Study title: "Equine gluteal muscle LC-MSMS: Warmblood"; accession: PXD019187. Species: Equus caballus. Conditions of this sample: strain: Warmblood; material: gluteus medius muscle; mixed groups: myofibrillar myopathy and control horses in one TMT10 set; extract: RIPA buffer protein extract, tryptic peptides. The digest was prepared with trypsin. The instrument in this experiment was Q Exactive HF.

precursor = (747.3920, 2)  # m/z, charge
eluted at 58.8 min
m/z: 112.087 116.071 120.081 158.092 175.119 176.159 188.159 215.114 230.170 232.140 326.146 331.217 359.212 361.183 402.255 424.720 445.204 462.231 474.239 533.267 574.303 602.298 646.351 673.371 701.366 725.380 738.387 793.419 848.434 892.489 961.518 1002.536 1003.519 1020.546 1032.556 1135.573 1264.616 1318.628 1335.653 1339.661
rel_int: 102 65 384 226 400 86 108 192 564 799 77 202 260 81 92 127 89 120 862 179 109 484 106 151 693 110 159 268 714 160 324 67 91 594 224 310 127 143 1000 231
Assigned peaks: imm(R-NH3) (112.087); imm(F) (120.081); y(1)-NH3 (158.092); y(1) (175.119); y(2)-NH3 (215.114); intact tag (230.170); y(2) (232.140); a(1) (331.217); b(1) (359.212); y(3) (361.183); y(4)-NH3 (445.204); y(4) (462.231); b(2) (474.239); y(5) (533.267); a(3) (574.303); b(3) (602.298); y(6) (646.351); a(4) (673.371); b(4) (701.366); precursor-H2O++ (738.387); y(7) (793.419); b(5) (848.434); y(8) (892.489); b(6) (961.518); y(9)-H2O (1002.536); y(9)-NH3 (1003.519); y(9) (1020.546); b(7) (1032.556); y(10) (1135.573)
What it could be: {"[TMT6plex]-EDQVFLATEGR": "99%"}
PTMs: a TMT 6/10/11-plex tag on the N-terminus
Molecular formula: C62[13C]4H105N16[15N]O22
Calculated monoisotopic mass: 1492.7725 Da
Explained intensity: 80%
Cleavages seen: 10 of 10
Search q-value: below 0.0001
From protein: Myosin-binding protein C, fast-type (MYBPC2, A0A3Q2KR66)
Location: 650-660
Protein's organism: Equus caballus
Neutral mass: 1492.769 Da